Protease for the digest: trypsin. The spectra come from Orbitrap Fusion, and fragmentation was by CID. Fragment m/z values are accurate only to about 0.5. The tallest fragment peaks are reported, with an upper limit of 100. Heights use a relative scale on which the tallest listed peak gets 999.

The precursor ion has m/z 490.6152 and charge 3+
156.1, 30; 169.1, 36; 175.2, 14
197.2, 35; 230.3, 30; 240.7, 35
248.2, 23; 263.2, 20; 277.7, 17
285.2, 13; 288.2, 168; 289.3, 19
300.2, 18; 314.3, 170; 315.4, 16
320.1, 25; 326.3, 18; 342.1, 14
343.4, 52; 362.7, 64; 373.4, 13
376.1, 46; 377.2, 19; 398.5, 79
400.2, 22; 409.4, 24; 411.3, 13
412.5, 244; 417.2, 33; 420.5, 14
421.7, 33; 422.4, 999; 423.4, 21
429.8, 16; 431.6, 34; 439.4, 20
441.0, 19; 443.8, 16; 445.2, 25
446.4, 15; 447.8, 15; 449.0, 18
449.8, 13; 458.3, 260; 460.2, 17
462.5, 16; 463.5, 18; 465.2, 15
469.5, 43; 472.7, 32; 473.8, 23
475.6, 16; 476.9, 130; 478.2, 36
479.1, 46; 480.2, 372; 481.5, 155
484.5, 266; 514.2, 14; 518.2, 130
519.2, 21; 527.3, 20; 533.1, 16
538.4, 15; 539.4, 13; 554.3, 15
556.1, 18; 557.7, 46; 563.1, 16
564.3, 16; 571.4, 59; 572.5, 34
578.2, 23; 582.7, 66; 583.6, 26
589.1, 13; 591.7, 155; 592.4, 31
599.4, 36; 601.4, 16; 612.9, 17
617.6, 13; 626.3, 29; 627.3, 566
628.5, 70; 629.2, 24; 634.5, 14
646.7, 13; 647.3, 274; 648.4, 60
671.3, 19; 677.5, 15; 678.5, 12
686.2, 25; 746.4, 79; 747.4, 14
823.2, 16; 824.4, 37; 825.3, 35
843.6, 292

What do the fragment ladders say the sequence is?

In neutral form, the 3+ precursor at m/z 490.6152 has a mass of 1468.824 Da.

y ions read from the C-terminal end; the starting point is water plus a proton (19.018):
y2 288.2: +269.2 = possibly L/I + R (order not shown)
y3 417.2: +129.0 = E
y4 518.2: +101.0 = T
y5 647.3: +129.1 = E
y6 746.4: +99.1 = V
y7 843.6: +97.2 = P
From the final y ion to the full peptide (MH+): 626.2 = an open gap

From the N-terminus, the b series, with one proton (1.007) as its origin:
b2 480.2: +479.2 = possibly H + L/I, or S + Y, after taking off the terminal +229.16 (order not shown)
b3 627.3: +147.1 = F

Partial sequence: {479.2}FPVETE{269.2}.

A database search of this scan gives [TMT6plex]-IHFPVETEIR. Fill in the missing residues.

- [TMT6plex]-IH: calculated 479.306, observed 479.2
- IR: calculated 269.185, observed 269.2
The whole peptide comes to 1468.824 Da, against 1468.824 measured.

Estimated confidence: secure, 99%
Matched peaks: 422.4 is y7++, 627.3 is b3, 480.2 is b2, 843.6 is y7, 647.3 is y5, 412.5 is b5++, 314.3 is b3++, 288.2 is y2, 591.7 is b8++, 476.9 is b6++, 518.2 is y4, 746.4 is y6, 628.5 is b3 isotope, 599.4 is a3, 417.2 is y3, 400.2 is y3-NH3, 519.2 is y4 isotope, 747.4 is y6 isotope